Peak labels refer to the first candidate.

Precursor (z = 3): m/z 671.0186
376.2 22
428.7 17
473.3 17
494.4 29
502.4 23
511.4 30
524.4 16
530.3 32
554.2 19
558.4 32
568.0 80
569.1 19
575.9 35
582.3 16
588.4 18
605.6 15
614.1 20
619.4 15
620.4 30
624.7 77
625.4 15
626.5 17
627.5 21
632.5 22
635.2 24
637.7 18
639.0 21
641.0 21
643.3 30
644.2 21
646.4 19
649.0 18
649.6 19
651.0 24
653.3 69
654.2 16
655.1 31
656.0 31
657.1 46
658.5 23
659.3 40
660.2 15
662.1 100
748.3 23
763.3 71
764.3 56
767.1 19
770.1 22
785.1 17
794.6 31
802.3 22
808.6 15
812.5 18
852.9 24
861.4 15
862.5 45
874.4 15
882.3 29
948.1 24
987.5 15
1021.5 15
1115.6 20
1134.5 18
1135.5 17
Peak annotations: 473.3 y4+, 620.4 y5+, 748.3 y6+, 861.4 y7+, 874.4 b6+, 987.5 b7+, 494.4 b7++, 575.9 b8++, 632.5 b9++, 770.1 b11++, 862.5 b13++
Rank 1: [+229.1629]-DNSQSILYLQM[+15.9949]NALR
Certainty: probable
Runners-up: none
Modified residues: a TMT 6/10/11-plex tag on the N-terminus and oxidation on M11
Elemental formula: C83[13C]4H144N23[15N]O28S
Precursor mass error: -3.4 ppm
Order not fixed by the main ion series: D1-I6, N12-A13, L14-R15

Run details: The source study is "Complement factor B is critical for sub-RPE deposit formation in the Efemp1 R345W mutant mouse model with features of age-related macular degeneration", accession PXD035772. The sample was taken from Mus musculus. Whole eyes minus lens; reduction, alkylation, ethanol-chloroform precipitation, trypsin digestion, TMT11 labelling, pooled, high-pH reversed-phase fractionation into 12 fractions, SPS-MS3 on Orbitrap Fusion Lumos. Proteolytic enzyme: trypsin. Instrument used: Orbitrap Fusion Lumos. Fragmentation used: CID. Fragment masses are of low resolution, good to about 0.5 m/z.